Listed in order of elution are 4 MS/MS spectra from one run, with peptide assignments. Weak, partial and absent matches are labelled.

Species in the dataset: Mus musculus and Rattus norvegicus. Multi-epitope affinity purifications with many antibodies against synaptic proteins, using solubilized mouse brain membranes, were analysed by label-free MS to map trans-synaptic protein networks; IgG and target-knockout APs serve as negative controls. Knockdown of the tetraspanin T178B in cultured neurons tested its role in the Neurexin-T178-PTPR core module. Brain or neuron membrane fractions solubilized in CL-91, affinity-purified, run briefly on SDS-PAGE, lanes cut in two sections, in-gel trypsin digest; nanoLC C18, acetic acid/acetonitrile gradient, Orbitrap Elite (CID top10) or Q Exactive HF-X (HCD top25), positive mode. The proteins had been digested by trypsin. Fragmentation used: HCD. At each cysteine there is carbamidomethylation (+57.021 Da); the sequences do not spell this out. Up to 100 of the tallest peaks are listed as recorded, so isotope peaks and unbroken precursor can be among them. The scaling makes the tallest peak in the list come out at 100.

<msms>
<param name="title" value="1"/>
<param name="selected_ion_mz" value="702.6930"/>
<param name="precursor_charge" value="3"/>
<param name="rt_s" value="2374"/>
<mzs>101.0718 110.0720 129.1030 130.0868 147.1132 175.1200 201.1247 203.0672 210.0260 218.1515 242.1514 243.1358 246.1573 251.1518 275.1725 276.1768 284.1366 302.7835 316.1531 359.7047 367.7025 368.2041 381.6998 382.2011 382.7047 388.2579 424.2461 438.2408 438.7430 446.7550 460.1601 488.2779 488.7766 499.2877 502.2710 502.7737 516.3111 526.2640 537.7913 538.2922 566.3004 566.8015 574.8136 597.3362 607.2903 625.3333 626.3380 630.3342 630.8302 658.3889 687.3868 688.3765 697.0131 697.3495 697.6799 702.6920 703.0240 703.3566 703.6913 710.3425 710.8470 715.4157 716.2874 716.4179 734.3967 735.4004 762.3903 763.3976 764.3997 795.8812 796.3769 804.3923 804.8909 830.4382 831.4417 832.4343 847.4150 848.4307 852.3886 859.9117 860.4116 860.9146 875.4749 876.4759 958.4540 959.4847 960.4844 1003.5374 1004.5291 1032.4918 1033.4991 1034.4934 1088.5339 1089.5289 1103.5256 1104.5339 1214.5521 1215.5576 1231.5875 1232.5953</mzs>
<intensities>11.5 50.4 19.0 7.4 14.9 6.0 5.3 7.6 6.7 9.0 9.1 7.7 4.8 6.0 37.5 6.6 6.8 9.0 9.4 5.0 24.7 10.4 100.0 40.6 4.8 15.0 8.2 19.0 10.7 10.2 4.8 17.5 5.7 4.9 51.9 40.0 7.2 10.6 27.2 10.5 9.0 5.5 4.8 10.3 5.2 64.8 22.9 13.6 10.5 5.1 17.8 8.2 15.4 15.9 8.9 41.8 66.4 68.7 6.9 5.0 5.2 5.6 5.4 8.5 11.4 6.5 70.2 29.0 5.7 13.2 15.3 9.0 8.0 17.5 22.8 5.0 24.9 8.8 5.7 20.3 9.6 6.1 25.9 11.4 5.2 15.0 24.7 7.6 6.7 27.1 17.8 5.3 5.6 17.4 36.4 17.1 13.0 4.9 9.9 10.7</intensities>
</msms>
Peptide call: unassigned

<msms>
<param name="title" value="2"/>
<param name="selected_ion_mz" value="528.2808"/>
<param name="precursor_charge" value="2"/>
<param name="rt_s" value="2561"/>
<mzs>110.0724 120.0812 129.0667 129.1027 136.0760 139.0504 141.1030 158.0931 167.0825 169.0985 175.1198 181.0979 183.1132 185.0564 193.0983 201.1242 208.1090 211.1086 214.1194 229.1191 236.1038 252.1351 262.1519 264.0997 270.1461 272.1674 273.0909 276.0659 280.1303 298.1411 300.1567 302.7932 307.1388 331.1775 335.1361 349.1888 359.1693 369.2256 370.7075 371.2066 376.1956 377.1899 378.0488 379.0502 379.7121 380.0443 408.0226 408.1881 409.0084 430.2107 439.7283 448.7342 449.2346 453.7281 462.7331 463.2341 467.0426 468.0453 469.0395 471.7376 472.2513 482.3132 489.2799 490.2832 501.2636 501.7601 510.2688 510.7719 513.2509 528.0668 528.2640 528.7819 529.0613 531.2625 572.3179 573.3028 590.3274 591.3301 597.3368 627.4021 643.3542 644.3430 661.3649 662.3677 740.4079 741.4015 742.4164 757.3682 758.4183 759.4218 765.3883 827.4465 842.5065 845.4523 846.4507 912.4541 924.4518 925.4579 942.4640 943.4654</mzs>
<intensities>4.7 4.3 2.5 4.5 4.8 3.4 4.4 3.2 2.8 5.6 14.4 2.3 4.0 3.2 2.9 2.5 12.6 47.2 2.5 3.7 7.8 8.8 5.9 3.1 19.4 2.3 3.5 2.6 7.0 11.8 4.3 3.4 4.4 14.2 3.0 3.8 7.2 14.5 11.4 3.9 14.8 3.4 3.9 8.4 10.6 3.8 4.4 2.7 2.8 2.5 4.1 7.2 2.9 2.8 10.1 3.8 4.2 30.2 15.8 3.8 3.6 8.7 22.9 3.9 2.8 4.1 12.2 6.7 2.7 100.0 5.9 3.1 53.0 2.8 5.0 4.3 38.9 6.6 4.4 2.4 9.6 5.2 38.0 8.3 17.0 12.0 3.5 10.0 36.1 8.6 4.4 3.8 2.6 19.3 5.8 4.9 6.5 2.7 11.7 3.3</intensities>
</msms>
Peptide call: LN(-17.03)SPATLNSR (0.75)
Peak assignments: 141.1030 = PA-CO internal; 158.0931 = y1-NH3; 169.0985 = PA internal; 175.1198 = y1; 183.1132 = a2; 185.0564 = N(-17.03)S internal; 193.0983 = b2-H2O; 211.1086 = b2; 262.1519 = y2; 270.1461 = a3; 280.1303 = b3-H2O; 298.1411 = b3; 359.1693 = y3-NH3; 370.7075 = y7-H2O^2; 371.2066 = y7-H2O^2 13C; 376.1956 = y3; 379.7121 = y7^2; 462.7331 = y9-H2O^2; 463.2341 = y9-H2O^2 13C; 471.7376 = y9^2; 472.2513 = y4-NH3; 489.2799 = y4; 490.2832 = y4 13C; 572.3179 = y5-H2O; 573.3028 = y5-NH3; 590.3274 = y5; 591.3301 = y5 13C; 643.3542 = y6-H2O; 644.3430 = y6-NH3; 661.3649 = y6; 662.3677 = y6 13C; 740.4079 = y7-H2O; 758.4183 = y7; 759.4218 = y7 13C; 827.4465 = y8-H2O; 845.4523 = y8; 846.4507 = y8 13C; 924.4518 = y9-H2O; 925.4579 = y9-H2O 13C; 942.4640 = y9; 943.4654 = y9 13C

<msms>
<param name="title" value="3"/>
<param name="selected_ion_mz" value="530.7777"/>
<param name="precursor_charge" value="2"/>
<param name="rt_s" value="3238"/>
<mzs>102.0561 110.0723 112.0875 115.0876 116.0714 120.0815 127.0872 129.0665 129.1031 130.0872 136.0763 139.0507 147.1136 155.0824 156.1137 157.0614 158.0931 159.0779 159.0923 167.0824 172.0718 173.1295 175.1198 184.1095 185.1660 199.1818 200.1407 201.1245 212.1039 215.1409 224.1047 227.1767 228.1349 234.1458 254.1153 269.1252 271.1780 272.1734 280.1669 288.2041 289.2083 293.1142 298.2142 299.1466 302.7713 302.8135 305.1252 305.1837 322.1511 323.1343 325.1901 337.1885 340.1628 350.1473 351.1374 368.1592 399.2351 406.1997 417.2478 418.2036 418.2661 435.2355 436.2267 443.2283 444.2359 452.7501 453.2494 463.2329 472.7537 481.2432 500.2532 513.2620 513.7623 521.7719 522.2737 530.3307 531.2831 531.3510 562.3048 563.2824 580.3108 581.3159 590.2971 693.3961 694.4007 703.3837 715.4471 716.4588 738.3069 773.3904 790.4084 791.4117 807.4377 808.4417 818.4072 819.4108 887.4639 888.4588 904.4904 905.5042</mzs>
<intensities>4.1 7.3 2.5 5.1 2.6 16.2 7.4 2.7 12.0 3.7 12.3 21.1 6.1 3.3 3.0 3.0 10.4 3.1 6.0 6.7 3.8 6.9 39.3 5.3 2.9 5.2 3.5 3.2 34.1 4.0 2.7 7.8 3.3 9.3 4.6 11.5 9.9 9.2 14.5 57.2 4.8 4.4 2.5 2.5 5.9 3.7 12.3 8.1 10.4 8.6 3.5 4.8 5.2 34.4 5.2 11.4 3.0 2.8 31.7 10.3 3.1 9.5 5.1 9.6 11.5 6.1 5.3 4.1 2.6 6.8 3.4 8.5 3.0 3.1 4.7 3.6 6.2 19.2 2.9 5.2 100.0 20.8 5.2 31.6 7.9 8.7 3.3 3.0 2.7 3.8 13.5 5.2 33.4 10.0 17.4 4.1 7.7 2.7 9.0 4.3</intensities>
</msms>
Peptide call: (+27.99)-AGPNIYELR (0.90)
Modifications: formylation on the N-terminus
Precursor error: +5.6 ppm
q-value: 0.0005
Residues the ladder does not order: A1-G2
Peak assignments: 102.0561 = imm E; 112.0875 = imm R-NH3; 127.0872 = GP-CO internal; 129.0665 = a2; 136.0763 = imm Y; 139.0507 = b2-H2O; 155.0824 = GP internal; 157.0614 = b2; 158.0931 = y1-NH3; 175.1198 = y1; 184.1095 = PN-CO internal; 200.1407 = NI-CO internal; 212.1039 = PN internal; 228.1349 = NI internal; 254.1153 = b3; 269.1252 = GPN internal; 271.1780 = y2-NH3; 288.2041 = y2; 289.2083 = y2 13C; 293.1142 = YE internal; 325.1901 = PNI internal; 340.1628 = a4; 350.1473 = b4-H2O; 368.1592 = b4; 399.2351 = y3-H2O; 406.1997 = IYE internal; 417.2478 = y3; 444.2359 = y7-NH3^2; 452.7501 = y7^2; 453.2494 = a5; 463.2329 = b5-H2O; 481.2432 = b5; 521.7719 = parent-H2O^2; 562.3048 = y4-H2O; 563.2824 = y4-NH3; 580.3108 = y4; 581.3159 = y4 13C; 693.3961 = y5; 694.4007 = y5 13C; 790.4084 = y6-NH3; 791.4117 = y6-NH3 13C; 807.4377 = y6; 808.4417 = y6 13C; 887.4639 = y7-NH3; 904.4904 = y7

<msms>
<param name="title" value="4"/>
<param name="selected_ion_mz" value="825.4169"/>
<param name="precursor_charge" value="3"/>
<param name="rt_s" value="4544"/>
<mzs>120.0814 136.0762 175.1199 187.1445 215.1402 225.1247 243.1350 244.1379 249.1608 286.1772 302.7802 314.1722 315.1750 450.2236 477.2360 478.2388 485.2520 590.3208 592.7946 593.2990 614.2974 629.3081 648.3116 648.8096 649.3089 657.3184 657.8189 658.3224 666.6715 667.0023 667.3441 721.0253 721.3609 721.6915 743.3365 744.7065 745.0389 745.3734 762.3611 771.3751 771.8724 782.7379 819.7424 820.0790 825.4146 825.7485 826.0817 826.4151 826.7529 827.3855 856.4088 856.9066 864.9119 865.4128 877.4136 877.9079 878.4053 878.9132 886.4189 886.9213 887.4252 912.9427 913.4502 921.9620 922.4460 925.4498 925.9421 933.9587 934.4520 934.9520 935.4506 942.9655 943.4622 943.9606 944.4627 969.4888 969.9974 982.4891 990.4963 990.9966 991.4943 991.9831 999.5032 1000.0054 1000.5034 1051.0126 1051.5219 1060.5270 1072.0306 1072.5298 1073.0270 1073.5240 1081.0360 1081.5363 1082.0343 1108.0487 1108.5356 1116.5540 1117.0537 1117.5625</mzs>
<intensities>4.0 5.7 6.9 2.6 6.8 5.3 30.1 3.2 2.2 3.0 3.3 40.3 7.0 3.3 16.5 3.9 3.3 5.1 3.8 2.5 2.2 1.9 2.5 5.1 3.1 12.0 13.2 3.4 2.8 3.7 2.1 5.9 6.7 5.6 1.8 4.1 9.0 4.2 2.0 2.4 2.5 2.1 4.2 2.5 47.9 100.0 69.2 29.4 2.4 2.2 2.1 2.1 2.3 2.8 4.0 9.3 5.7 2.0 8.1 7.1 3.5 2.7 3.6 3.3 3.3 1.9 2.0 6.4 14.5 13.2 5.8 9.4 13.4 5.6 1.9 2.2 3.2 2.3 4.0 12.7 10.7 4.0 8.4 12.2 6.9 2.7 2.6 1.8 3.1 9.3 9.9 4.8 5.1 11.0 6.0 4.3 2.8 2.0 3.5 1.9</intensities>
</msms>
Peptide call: (+27.99)-TLAYIITELDEREREEFYR (0.90)
Modifications: formylation on the N-terminus
Precursor error: +6.6 ppm
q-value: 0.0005
Residues the ladder does not order: T1-L2, T7-E8, L9-D10, R12-E13, F17-Y18
Peak assignments: 120.0814 = imm F; 136.0762 = imm Y; 175.1199 = y1; 215.1402 = a2; 225.1247 = b2-H2O; 243.1350 = b2; 244.1379 = b2 13C; 286.1772 = a3; 314.1722 = b3; 315.1750 = b3 13C; 450.2236 = y6^2; 477.2360 = b4; 478.2388 = b4 13C; 485.2520 = y3; 590.3208 = b5; 592.7946 = y8^2; 593.2990 = y8^2 13C; 614.2974 = y4; 648.3116 = y9-H2O^2; 648.8096 = y9-NH3^2; 649.3089 = y9-NH3^2 13C; 657.3184 = y9^2; 657.8189 = y9^2 13C; 658.3224 = y9^2 13C2; 721.0253 = y16^3; 721.3609 = y16^3 13C; 721.6915 = y16^3 13C2; 743.3365 = y5; 744.7065 = y17^3; 745.0389 = y17^3 13C; 745.3734 = y17^3 13C2; 762.3611 = y11-H2O^2; 771.3751 = y11^2; 771.8724 = y11^2 13C; 819.7424 = parent-NH3^3; 820.0790 = parent-NH3^3 13C; 825.4146 = parent^3; 825.7485 = parent^3 13C; 826.0817 = parent^3 13C2; 826.4151 = parent^3 13C3; 827.3855 = y12-NH3^2; 877.4136 = y13-H2O^2; 877.9079 = y13-NH3^2; 878.4053 = y13-NH3^2 13C; 878.9132 = y13-NH3^2 13C2; 886.4189 = y13^2; 886.9213 = y13^2 13C; 887.4252 = y13^2 13C2; 921.9620 = b15-H2O^2; 933.9587 = y14-H2O^2; 934.4520 = y14-NH3^2; 934.9520 = y14-NH3^2 13C; 935.4506 = y14-NH3^2 13C2; 942.9655 = y14^2; 943.4622 = y14^2 13C; 943.9606 = y14^2 13C2; 944.4627 = y14^2 13C3; 990.4963 = y15-H2O^2; 990.9966 = y15-NH3^2; 991.4943 = y15-NH3^2 13C; 999.5032 = y15^2; 1000.0054 = y15^2 13C; 1000.5034 = y15^2 13C2; 1072.0306 = y16-H2O^2; 1072.5298 = y16-NH3^2; 1073.0270 = y16-NH3^2 13C; 1073.5240 = y16-NH3^2 13C2; 1081.0360 = y16^2; 1081.5363 = y16^2 13C; 1082.0343 = y16^2 13C2; 1108.0487 = y17-NH3^2; 1116.5540 = y17^2; 1117.0537 = y17^2 13C; 1117.5625 = y17^2 13C2